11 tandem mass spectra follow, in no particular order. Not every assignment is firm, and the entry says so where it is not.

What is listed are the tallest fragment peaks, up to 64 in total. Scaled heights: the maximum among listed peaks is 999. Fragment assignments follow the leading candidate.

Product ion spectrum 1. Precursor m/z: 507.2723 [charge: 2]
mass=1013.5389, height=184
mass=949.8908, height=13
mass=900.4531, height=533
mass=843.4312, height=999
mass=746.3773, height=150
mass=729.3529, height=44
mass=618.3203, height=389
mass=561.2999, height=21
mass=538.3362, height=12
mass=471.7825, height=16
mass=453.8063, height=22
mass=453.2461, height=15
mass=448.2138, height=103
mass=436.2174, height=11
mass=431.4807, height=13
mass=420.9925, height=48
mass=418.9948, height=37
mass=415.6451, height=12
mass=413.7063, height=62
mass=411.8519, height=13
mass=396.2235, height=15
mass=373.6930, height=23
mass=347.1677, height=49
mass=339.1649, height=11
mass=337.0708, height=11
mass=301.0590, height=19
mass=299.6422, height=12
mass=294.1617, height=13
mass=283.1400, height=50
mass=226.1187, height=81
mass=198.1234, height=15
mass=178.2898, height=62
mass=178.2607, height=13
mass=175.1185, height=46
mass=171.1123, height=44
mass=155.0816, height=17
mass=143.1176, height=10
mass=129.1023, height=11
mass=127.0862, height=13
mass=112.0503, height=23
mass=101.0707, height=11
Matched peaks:
175.12 → y1
347.17 → y3
448.21 → y4
561.30 → y5
618.32 → y6
746.38 → y7
373.69 → y7²⁺
843.43 → y8
900.45 → y9
171.11 → b2
396.22 → b4
453.25 → b5
729.35 → y7-NH3
413.71 → y8-NH3²⁺
436.22 → b5-NH3
143.12 → a2
1013.54 → parent
127.09 → internal GP-CO
155.08 → internal GP
198.12 → internal PQ-CO
226.12 → internal PQ
283.14 → internal GPQ
101.07 → Q immonium
Assignment: IGPQGLTGDR (0.99)
Molecular formula: C42H72N14O15
Explained intensity: 89%
Precursor neutral mass: 1012.530 Da

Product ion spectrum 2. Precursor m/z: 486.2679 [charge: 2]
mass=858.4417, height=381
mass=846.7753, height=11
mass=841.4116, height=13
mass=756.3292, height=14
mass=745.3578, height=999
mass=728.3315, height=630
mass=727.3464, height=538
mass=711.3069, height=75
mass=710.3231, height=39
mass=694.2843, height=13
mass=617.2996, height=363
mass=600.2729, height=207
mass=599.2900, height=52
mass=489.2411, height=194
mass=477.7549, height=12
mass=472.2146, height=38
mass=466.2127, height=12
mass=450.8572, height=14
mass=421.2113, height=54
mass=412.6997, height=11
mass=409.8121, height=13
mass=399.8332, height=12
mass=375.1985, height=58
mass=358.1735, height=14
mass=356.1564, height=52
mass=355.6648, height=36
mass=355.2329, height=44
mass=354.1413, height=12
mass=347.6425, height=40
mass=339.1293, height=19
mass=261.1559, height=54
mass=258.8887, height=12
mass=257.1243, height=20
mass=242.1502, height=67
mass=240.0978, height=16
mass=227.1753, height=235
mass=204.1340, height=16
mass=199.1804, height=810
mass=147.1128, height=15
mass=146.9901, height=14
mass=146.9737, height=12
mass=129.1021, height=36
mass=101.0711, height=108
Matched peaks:
147.11 → y1
204.13 → y2
261.16 → y3
375.20 → y4
489.24 → y5
617.30 → y6
745.36 → y7
858.44 → y8
227.18 → b2
355.23 → b3
129.10 → y1-H2O
358.17 → y4-NH3
472.21 → y5-NH3
600.27 → y6-NH3
728.33 → y7-NH3
841.41 → y8-NH3
421.21 → y8-NH3²⁺
199.18 → a2
477.75 → parent-NH3²⁺
242.15 → internal LQ
257.12 → internal QQ
101.07 → Q immonium
Assignment: LLQQNNGGK (0.85) / ILQQNNGGK (0.15)
I/L variants: identical fragment masses.
Molecular formula: C40H70N14O14
Explained intensity: 81%
Precursor neutral mass: 970.521 Da

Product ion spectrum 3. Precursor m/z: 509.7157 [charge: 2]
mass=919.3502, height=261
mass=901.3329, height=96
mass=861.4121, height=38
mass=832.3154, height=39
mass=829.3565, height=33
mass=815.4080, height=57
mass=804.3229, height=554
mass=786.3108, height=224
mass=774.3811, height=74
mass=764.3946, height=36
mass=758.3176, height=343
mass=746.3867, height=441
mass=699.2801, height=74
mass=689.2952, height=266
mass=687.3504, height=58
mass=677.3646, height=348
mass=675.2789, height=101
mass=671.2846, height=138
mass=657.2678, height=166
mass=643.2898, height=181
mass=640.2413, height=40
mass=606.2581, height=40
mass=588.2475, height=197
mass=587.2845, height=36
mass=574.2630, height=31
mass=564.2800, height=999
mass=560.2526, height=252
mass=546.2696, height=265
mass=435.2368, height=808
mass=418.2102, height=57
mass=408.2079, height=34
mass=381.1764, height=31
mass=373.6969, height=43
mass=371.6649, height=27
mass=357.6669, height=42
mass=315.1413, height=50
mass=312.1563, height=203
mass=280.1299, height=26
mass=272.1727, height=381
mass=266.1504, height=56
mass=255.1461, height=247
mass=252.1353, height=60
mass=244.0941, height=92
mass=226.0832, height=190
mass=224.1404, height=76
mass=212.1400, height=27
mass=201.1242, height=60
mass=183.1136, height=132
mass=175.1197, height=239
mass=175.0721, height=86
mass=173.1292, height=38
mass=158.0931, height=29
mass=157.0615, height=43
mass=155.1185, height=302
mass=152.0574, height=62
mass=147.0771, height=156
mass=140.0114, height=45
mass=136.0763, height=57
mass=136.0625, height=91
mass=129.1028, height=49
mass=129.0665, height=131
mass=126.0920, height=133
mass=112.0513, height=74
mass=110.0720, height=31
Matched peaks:
175.12 → y1
272.17 → y2
435.24 → y3
564.28 → y4
677.36 → y5
175.07 → b2
158.09 → y1-NH3
255.15 → y2-NH3
418.21 → y3-NH3
546.27 → y4-H2O
746.39 → y6-H3PO4
373.70 → y6-H3PO4²⁺
157.06 → b2-H2O
244.09 → b3-H3PO4
147.08 → a2
136.08 → Y immonium
Assignment: SSS(ph)LEYPR (0.95)
Molecular formula: C40H64N11O18P
Explained intensity: 45%
Precursor neutral mass: 1017.417 Da

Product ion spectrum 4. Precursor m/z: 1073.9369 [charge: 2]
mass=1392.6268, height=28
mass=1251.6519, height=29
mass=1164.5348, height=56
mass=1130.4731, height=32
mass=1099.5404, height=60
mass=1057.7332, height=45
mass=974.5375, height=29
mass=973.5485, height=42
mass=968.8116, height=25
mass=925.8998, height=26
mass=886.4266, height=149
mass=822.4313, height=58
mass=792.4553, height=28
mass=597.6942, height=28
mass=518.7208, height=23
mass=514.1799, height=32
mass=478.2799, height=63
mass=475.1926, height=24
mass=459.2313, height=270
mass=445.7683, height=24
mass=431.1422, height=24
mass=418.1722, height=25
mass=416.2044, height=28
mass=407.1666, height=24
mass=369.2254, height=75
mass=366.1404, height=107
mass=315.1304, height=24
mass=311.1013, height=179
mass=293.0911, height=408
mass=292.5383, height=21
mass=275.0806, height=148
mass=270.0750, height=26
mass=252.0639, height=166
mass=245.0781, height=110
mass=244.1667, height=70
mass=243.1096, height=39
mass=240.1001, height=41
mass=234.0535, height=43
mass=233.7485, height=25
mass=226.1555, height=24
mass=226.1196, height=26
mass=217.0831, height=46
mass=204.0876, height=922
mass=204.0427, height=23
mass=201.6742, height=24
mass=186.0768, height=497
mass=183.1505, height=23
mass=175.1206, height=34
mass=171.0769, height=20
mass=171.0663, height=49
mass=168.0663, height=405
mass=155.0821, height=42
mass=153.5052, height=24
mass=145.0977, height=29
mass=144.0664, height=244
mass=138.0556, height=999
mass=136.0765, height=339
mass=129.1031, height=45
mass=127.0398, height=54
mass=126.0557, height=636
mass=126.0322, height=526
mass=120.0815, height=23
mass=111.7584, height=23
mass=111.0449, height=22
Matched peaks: -
Assignment: unassigned
Precursor neutral mass: 2145.859 Da

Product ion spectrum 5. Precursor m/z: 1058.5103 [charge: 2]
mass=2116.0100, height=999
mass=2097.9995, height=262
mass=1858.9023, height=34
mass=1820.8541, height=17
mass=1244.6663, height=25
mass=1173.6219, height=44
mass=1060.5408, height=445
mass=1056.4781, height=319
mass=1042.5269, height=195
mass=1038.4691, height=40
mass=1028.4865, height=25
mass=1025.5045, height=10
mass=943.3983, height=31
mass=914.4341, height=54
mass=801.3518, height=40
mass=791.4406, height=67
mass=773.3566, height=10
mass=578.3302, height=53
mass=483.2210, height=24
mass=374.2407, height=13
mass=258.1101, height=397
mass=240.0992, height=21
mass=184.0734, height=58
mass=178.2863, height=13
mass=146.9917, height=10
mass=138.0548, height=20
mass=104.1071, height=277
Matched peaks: -
Assignment: unidentified
Precursor neutral mass: 2115.006 Da

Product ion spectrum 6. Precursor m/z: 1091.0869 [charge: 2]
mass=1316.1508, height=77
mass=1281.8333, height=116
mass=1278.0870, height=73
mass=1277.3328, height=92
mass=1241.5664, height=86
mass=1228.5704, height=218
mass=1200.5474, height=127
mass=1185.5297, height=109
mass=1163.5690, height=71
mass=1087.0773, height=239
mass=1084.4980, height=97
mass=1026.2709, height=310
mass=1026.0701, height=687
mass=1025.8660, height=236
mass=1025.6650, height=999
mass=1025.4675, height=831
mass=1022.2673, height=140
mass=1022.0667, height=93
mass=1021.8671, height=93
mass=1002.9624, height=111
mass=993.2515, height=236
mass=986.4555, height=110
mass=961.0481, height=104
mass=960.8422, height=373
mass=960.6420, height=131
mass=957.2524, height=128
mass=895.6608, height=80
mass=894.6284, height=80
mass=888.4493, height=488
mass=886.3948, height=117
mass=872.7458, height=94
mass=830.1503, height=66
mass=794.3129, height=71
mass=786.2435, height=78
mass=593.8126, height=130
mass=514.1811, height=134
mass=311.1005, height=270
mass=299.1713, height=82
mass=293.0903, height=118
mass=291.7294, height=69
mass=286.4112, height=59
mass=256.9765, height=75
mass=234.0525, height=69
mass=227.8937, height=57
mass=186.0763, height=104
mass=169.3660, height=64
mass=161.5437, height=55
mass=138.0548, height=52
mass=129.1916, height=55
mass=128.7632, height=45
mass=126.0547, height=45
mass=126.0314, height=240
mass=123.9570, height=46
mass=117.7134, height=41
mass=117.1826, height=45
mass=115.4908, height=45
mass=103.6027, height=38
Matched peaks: -
Assignment: unknown
Precursor neutral mass: 2180.159 Da

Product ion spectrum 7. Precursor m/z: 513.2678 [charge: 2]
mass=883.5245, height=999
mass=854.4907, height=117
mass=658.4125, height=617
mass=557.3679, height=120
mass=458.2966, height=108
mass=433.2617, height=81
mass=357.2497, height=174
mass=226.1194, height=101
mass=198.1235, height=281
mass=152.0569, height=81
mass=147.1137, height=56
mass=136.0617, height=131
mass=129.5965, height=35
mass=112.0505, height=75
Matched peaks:
147.11 → y1
357.25 → y3
458.30 → y4
557.37 → y5
658.41 → y6
Assignment: T(ph)SVTVTPIK (0.55) / TS(ph)VTVTPIK (0.45)
These differ only in where the modification sits.
Precursor neutral mass: 1024.521 Da

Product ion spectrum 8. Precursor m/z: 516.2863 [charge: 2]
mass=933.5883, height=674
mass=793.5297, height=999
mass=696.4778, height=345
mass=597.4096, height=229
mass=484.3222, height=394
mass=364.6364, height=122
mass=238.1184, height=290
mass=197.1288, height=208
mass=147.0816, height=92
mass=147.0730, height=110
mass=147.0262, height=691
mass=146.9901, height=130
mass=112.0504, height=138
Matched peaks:
484.32 → y4
597.41 → y5
696.48 → y6
793.53 → y7
238.12 → b3-H3PO4
197.13 → internal PV
Assignment: S(ph)APVLPLVR (0.98)
Molecular formula: C44H79N12O14P
Explained intensity: 56%
Precursor neutral mass: 1030.558 Da

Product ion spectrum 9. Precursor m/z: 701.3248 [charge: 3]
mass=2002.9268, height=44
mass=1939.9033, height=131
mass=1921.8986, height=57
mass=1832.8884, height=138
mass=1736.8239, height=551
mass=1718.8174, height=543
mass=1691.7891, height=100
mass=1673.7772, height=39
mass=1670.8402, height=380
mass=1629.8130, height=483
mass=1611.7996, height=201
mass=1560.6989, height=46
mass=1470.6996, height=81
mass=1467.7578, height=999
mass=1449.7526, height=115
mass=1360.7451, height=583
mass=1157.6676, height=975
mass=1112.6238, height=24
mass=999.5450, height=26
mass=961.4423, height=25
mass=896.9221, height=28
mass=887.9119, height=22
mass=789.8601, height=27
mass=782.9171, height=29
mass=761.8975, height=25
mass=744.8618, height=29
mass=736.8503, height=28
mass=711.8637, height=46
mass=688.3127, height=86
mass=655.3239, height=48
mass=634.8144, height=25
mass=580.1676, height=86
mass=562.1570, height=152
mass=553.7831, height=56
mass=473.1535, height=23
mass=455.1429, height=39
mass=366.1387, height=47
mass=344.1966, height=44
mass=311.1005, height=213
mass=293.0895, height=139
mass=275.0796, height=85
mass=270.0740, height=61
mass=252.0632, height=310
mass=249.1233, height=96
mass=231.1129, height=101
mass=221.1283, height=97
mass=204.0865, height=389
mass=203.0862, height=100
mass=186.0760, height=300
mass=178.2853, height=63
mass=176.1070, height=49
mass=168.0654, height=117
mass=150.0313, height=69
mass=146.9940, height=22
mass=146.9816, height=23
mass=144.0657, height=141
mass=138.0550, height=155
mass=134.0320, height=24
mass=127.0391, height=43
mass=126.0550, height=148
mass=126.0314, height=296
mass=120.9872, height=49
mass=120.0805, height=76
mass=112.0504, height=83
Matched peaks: -
Assignment: unknown
Precursor neutral mass: 2100.953 Da

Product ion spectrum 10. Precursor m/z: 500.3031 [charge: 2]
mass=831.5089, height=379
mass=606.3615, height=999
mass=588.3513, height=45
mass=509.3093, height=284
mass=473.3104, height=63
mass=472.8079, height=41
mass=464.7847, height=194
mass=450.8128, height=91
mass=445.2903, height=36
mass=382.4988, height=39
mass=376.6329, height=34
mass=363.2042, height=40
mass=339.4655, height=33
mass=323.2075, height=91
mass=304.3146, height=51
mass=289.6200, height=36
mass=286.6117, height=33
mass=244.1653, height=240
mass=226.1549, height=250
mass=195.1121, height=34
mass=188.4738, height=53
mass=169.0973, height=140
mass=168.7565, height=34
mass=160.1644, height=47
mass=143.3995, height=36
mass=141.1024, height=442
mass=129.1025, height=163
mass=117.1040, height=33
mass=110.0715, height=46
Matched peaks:
244.17 → y2
509.31 → y5
606.36 → y6
831.51 → y8
464.78 → y9²⁺
169.10 → b2
588.35 → b6
129.10 → y1-H2O
226.15 → y2-H2O
141.10 → a2
195.11 → internal PP
323.21 → internal PPK
363.20 → internal PPPA
Assignment: APPKPPPAPK (0.98)
Molecular formula: C48H78N12O11
Explained intensity: 82%
Precursor neutral mass: 998.592 Da

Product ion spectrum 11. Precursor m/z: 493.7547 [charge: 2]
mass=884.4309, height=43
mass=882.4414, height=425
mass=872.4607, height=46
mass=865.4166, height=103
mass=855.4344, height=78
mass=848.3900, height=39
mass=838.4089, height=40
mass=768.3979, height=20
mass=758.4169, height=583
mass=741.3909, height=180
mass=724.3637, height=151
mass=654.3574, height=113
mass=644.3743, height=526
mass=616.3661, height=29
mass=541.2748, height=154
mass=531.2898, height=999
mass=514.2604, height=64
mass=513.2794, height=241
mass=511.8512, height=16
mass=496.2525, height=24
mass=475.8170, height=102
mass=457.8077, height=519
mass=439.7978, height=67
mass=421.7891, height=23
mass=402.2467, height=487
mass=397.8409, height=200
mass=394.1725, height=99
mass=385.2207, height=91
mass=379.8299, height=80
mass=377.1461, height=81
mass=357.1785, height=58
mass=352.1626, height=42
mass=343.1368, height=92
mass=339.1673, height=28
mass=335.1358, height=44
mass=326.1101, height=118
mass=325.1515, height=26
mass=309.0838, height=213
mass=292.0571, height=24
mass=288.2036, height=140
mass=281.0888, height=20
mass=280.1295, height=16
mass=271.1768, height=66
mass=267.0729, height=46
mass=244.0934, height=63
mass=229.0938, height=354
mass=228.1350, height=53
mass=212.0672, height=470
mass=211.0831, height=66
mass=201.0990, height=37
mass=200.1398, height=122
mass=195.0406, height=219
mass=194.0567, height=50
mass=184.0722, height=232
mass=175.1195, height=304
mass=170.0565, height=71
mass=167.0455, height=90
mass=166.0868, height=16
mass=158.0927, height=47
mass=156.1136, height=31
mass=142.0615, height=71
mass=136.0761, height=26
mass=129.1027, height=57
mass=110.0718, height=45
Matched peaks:
175.12 → y1
288.20 → y2
402.25 → y3
531.29 → y4
644.37 → y5
758.42 → y6
872.46 → y7
229.09 → b2
343.14 → b3
158.09 → y1-NH3
271.18 → y2-NH3
385.22 → y3-NH3
513.28 → y4-H2O
514.26 → y4-NH3
741.39 → y6-NH3
855.43 → y7-NH3
211.08 → b2-H2O
212.07 → b2-NH3
326.11 → b3-NH3
201.10 → a2
200.14 → internal NI-CO
228.14 → internal NI
244.09 → internal EN
339.17 → internal NIE-H2O
357.18 → internal NIE
Assignment: NNNIENIR (0.99)
Molecular formula: C39H67N15O15
Explained intensity: 59%
Precursor neutral mass: 985.495 Da

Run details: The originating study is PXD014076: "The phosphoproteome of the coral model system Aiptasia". Sample: Exaiptasia diaphana. Urea lysis, FASP trypsin/Lys-C digestion, high pH reversed-phase fractionation, TiO2 phosphopeptide enrichment, nanoLC on C18 with Q Exactive HF (DDA) or Orbitrap Fusion Lumos (DIA). The digestion used trypsin. The software merged each recognised isotope cluster into one peak at charge 1.